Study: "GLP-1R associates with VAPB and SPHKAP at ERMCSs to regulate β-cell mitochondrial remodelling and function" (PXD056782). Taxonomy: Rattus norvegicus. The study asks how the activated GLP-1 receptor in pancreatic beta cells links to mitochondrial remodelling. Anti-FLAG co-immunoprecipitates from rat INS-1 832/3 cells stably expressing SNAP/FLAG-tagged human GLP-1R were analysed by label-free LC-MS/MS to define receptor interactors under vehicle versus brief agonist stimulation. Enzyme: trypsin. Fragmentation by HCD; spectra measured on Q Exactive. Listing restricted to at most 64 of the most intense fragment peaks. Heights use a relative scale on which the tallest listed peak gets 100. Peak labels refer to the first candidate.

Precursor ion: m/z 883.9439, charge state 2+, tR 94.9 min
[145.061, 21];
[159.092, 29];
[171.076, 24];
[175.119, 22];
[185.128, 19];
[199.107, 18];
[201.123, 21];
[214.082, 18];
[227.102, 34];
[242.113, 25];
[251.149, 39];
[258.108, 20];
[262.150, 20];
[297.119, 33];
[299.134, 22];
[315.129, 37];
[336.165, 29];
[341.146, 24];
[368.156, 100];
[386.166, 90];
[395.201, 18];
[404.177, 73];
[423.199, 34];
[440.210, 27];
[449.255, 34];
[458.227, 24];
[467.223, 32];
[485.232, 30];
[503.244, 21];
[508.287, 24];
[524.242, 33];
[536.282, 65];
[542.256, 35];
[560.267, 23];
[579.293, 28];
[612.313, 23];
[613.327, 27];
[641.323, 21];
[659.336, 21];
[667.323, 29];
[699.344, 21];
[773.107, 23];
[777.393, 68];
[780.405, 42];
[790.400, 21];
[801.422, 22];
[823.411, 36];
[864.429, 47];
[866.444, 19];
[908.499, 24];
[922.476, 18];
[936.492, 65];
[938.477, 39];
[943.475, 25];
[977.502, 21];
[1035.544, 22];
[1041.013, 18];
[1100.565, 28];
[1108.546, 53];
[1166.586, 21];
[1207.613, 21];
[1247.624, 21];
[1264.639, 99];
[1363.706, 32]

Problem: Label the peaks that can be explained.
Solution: b2 at 145.061, b3-H2O at 214.082, b4-H2O at 315.129, internal-PTH at 336.165, b5-H2O at 386.166, b5 at 404.177, internal-SPTH at 423.199, b6-H2O at 485.232, b6 at 503.244, b7-H2O at 542.256, b7 at 560.267, y4 at 579.293, internal-PTHIY at 612.313, b8-H2O at 641.323, b8 at 659.336, y6 at 777.393, y7 at 864.429, y8 at 977.502, y9 at 1108.546, y10 at 1207.613, y11 at 1264.639, y12 at 1363.706

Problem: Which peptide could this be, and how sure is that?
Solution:
#1 SGSTAVGVMISPTHIYF - 99%

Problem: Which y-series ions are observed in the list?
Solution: y4, y6, y7, y8, y9, y10, y11 and y12.

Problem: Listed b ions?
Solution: b2, b5, b6, b7 and b8.

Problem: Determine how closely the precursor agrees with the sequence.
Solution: A theoretical m/z of 883.9427 puts the error at +1.3 ppm.

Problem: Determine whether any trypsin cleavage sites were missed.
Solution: Count: 0.